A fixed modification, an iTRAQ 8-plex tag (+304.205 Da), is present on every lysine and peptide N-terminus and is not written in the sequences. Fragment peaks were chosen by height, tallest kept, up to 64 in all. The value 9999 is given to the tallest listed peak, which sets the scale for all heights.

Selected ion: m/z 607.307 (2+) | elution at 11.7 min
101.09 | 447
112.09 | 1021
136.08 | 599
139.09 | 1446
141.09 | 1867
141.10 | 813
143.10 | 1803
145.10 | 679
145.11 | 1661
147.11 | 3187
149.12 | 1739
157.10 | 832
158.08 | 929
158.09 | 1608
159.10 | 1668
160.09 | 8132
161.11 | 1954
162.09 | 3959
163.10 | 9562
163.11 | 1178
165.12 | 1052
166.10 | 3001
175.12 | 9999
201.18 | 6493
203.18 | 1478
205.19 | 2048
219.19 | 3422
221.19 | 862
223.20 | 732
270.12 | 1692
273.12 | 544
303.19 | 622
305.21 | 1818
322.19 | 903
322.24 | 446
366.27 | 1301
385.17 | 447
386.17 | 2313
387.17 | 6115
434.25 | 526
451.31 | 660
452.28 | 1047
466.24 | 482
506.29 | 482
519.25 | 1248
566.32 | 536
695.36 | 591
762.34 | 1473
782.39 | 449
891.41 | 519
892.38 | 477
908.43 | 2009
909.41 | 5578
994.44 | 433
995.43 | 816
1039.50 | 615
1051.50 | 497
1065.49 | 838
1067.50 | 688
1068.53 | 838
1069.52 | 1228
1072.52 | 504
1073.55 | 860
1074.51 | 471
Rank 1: FNESAADR, very strong, 99%
Elemental formula: C44[13C]7H80N15[15N]O18 | Cleavages seen: 5 of 7 | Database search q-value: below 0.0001 | Observed mass: 1212.599 Da
Peak identities:
101.09 | 447 ?
112.09 | 1021 immonium R-NH3
136.08 | 599 ?
139.09 | 1446 ?
141.09 | 1867 ?
141.10 | 813 ?
143.10 | 1803 ?
145.10 | 679 ?
145.11 | 1661 ?
147.11 | 3187 ?
149.12 | 1739 ?
157.10 | 832 ?
158.08 | 929 ?
158.09 | 1608 y1-NH3
159.10 | 1668 ?
160.09 | 8132 ?
161.11 | 1954 ?
162.09 | 3959 ?
163.10 | 9562 ?
163.11 | 1178 ?
165.12 | 1052 ?
166.10 | 3001 ?
175.12 | 9999 y1
201.18 | 6493 ?
203.18 | 1478 ?
205.19 | 2048 ?
219.19 | 3422 ?
221.19 | 862 ?
223.20 | 732 ?
270.12 | 1692 ?
273.12 | 544 y2-NH3
303.19 | 622 ?
305.21 | 1818 tag ion
322.19 | 903 ?
322.24 | 446 ?
366.27 | 1301 ?
385.17 | 447 ?
386.17 | 2313 ?
387.17 | 6115 ?
434.25 | 526 ?
451.31 | 660 ?
452.28 | 1047 b1
466.24 | 482 ?
506.29 | 482 ?
519.25 | 1248 y5
566.32 | 536 b2
695.36 | 591 b3
762.34 | 1473 y7
782.39 | 449 b4
891.41 | 519 ?
892.38 | 477 ?
908.43 | 2009 ?
909.41 | 5578 ?
994.44 | 433 ?
995.43 | 816 ?
1039.50 | 615 b7
1051.50 | 497 ?
1065.49 | 838 ?
1067.50 | 688 ?
1068.53 | 838 ?
1069.52 | 1228 ?
1072.52 | 504 ?
1073.55 | 860 ?
1074.51 | 471 ?

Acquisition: Taxon: Acanthochromis polyacanthus. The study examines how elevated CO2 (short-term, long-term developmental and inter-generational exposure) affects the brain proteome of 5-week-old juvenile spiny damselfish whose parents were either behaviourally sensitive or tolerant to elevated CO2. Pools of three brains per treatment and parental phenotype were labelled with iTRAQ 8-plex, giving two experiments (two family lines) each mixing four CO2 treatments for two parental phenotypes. Peptides were produced with trypsin as the protease. The instrument was Q Exactive HF.